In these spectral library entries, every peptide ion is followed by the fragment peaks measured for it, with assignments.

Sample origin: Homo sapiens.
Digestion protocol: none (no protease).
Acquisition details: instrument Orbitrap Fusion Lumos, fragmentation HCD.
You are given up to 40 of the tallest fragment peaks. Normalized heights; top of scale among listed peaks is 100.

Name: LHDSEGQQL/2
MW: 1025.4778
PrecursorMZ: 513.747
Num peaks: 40
110.071 29 imm H
129.066 18
129.102 34
132.102 30 y1
152.057 12
178.218 25
186.087 26 internal GQ
197.129 17
240.098 16
242.150 48 y2-H2O
243.133 72 y2-NH3
251.150 52 b2
253.093 15 internal HD
260.160 30 y2
297.120 26
311.135 10 b6-H2O++
328.653 31
354.166 13
366.178 30 b3
375.167 12 b7-H2O++
384.169 17 b7++
392.684 11
411.187 11
430.681 12
435.198 12 b4-H2O
448.239 18
453.211 19 b4
457.763 19
477.267 10
491.265 19
495.127 15
554.256 13 a5
564.242 21 b5-H2O
582.253 80 b5
621.262 24 b6-H2O
639.275 59 b6
656.298 57
767.332 100 b7
878.368 19 b8-NH3
895.389 44 b8
Conf.: 99%

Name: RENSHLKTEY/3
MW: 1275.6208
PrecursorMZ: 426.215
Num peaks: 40
110.071 52 imm H
129.098 10
129.102 100
136.076 71 imm Y
165.055 44
178.217 21
182.081 46 y1
194.129 11
199.180 18
226.155 11
242.187 14 internal LK
298.649 48
312.646 38 b5++
356.525 18
360.187 12 b6-H2O++
369.188 17 b6++
372.199 10 a3
377.702 13
400.195 17 b3
410.880 25
414.209 12
414.564 10
420.214 14 parent-H2O+++
433.234 14 b7++
469.216 14 b4-H2O
487.226 21 b4
492.620 28
529.949 14
539.276 13 b9-H2O++
540.270 17 y4
548.274 15
557.789 12
562.306 13
574.813 25
616.846 12
624.285 34 b5
625.851 26
653.351 11 y5
709.375 23 a6
737.370 27 b6
Conf.: 99%

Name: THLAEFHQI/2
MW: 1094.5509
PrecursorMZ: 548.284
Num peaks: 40
110.071 20 imm H
120.081 23 imm F
129.102 27
136.076 20
167.092 12
195.088 24
222.087 14
223.108 28
237.123 19
239.114 100 b2
242.150 18 y2-H2O
243.134 17 y2-NH3
352.198 33 b3
397.219 16 y3
410.701 11
418.706 12 b7++
422.227 10
424.699 10
427.220 15
432.211 10
433.703 10
469.240 14
469.647 13
482.736 21 b8++
491.740 11
497.758 24 y8++
539.770 12 parent-NH3++
552.279 11 b5
570.301 10
598.298 16
613.275 16
699.346 18 b6
726.356 22 y6-H2O
744.367 38 y6
836.405 14 b7
840.424 14 y7-NH3
848.390 13
857.452 62 y7
866.396 11
912.579 32
Conf.: 99%